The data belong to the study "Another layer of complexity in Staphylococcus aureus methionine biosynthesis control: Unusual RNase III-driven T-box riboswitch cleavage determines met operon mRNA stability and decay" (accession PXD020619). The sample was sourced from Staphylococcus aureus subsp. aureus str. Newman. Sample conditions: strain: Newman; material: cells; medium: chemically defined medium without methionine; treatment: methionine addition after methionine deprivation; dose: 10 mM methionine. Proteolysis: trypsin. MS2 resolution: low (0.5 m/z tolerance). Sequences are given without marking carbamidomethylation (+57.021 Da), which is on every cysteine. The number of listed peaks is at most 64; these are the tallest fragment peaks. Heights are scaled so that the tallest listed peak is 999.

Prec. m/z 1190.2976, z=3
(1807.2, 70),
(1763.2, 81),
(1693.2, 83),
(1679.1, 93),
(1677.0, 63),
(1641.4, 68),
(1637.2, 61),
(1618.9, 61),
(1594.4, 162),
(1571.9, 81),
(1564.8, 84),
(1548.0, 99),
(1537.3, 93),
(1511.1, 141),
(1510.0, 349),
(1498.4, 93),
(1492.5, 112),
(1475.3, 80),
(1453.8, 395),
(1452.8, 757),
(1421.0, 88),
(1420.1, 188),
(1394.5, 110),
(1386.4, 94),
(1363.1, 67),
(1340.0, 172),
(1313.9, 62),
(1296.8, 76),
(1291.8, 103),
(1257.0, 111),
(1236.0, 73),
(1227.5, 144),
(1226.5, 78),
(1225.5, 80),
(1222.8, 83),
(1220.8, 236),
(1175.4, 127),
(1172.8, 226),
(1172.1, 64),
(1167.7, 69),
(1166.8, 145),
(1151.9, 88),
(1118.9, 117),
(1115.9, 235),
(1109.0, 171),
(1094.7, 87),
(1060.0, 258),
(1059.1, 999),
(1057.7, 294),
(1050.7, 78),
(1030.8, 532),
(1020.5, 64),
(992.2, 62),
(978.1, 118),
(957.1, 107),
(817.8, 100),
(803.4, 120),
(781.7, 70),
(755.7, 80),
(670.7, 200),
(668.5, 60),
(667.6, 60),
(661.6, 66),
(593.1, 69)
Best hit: DATGYINHLLQLIGPSISQQQAYYIIDGLLDK(+8)
Certainty: 0.99
Modified residues: a heavy SILAC label on K32; Precursor error: +0.1 ppm; Backbone bonds with an ion: 13 of 31
Assigned peaks: y7 at 781.7, y9 at 1057.7, y10 at 1220.8, y11 at 1291.8, y12 at 1420.1, y13 at 1548.0, y15 at 1763.2, y18^2 at 1030.8, y19^2 at 1059.1, y20^2 at 1115.9, y21^2 at 1172.1, y26^2 at 1475.3, b12^2 at 670.7, b13 at 1452.8, b14 at 1510.0, b14^2 at 755.7, b17 at 1807.2, b22^2 at 1175.4, b23^2 at 1257.0, b28^2 at 1537.3, y22-H2O^2 at 1227.5, b16-NH3 at 1677.0, y12 13C at 1421.0, b13 13C at 1453.8, b14 13C at 1511.1